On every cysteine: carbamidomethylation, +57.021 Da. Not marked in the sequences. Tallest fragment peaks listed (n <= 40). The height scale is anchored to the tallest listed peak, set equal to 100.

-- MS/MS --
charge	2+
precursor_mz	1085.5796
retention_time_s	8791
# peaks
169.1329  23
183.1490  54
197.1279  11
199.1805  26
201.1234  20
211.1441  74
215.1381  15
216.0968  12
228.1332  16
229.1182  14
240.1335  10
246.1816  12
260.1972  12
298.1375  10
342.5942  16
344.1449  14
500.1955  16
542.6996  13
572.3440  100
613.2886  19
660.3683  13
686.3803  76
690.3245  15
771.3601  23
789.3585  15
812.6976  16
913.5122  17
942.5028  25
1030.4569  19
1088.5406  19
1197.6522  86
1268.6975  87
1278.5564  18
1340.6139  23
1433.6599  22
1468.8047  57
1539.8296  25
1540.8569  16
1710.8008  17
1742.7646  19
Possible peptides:
* DLDSSLASLAGNLNINPAASVK | 0.90
Modified residues: none
Calculated monoisotopic mass: 2169.1277 Da
Mass error: +7.8 ppm
Bonds covered: 11 of 21
Source protein: PICALM (MEDL_50572, A0A8S3U662)
Position in protein: 480-501
Protein's organism: Mytilus edulis
Annotated peaks: 572.3440 [y6] | 1268.6975 [y13] | 1197.6522 [y12] | 686.3803 [y7] | 1468.8047 [y15] | 1539.8296 [y16] | 771.3601 [b8-H2O] | 201.1234 [a2] | 613.2886 [b6-H2O] | 913.5122 [y9] | 228.1332 [internal-NL] | 500.1955 [b5-H2O] | 789.3585 [b8] | 229.1182 [b2] | 344.1449 [b3] | 246.1816 [y2] | 240.1335 [internal-PAA]

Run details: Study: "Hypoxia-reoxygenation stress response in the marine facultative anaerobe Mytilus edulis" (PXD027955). The sample analysed here came from Mytilus edulis. Sample details: material: digestive gland mitochondria; extract: phosphoprotein enrichment; treatment: normoxic control. The protease here was trypsin. Spectrometer: Q Exactive.